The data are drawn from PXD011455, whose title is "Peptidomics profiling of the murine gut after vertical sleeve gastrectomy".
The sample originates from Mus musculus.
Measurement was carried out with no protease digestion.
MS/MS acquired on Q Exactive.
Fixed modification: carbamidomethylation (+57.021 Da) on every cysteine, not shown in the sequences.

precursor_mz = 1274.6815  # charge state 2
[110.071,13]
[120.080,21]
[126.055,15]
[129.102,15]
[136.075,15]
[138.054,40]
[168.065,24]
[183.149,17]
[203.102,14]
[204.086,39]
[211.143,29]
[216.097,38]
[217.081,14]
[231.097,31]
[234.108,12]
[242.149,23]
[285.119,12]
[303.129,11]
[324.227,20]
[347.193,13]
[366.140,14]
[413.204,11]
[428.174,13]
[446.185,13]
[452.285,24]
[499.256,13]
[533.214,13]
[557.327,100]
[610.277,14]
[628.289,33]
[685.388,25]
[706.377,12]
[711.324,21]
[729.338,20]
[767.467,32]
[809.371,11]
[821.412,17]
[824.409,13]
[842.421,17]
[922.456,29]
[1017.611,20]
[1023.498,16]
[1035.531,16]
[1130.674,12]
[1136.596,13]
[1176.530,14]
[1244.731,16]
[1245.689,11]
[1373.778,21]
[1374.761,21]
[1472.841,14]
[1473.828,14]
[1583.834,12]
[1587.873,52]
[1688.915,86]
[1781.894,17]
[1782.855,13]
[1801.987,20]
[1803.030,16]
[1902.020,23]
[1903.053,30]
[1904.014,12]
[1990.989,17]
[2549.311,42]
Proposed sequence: TESQSLTLTDVENLHLPLPLLQS
Estimated probability: 99%
Other contenders: none
PTMs: none
Chemical formula: C112H186N28O39
Explained intensity: 57%
From protein: Beta-casein (CSN2, P02666)
Protein positions: 135-157
Species: Bos taurus
Observed mass: 2547.348 Da
Matched peaks: 110.071 -> imm H, 183.149 -> int(LP-CO), 203.102 -> a2, 211.143 -> int(LP), 216.097 -> y2-H2O, 217.081 -> y2-NH3, 231.097 -> b2, 234.108 -> y2, 242.149 -> int(LQ), 285.119 -> int(SQS-H2O), 303.129 -> int(SQS), 324.227 -> int(LPL), 347.193 -> y3, 428.174 -> b4-H2O, 446.185 -> b4, 452.285 -> int(PLLQ), 533.214 -> b5, 557.327 -> y5, 628.289 -> b6-H2O, 729.338 -> b7-H2O, 767.467 -> y7, 842.421 -> b8-H2O, 1017.611 -> y9, 1130.674 -> y10, 1244.731 -> y11, 1373.778 -> y12, 1472.841 -> y13, 1587.873 -> y14, 1688.915 -> y15, 1781.894 -> b16, 1801.987 -> y16, 1903.053 -> y17